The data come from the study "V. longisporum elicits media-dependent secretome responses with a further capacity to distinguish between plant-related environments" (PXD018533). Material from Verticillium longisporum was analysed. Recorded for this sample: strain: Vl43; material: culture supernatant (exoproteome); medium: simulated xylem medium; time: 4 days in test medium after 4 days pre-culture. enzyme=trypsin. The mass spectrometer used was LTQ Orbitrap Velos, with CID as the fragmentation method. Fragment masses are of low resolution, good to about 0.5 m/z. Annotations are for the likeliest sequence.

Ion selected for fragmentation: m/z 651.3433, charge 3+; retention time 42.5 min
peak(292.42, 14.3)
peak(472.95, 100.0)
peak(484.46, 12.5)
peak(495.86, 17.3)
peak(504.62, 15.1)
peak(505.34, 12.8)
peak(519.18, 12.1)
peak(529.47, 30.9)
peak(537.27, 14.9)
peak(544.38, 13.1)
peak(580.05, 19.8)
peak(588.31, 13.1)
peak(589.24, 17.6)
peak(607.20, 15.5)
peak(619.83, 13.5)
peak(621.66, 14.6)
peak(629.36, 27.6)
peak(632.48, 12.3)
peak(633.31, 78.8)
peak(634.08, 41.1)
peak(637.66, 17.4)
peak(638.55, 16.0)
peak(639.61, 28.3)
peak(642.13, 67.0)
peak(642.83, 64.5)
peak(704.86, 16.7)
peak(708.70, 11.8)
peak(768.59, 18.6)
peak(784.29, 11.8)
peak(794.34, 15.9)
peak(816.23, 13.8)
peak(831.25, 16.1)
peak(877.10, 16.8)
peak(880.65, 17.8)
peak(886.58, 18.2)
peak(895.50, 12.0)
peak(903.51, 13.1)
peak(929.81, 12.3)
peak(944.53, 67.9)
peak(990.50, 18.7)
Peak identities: {"944.53": "y9", "472.95": "y9^2", "529.47": "y10^2 +L", "580.05": "y11^2 +T", "629.36": "y12^2 +V", "708.70": "y14^2 +TG", "537.27": "b5", "794.34": "b8 +TGV", "895.50": "b9 +T", "504.62": "b10^2 +L", "903.51": "b18^2", "519.18": "b5-H2O", "990.50": "b10-H2O", "495.86": "b10-H2O^2", "544.38": "b11-H2O^2"}
Match: SSYQATGVTLPC[Propionamide]GAIITAK (0.25)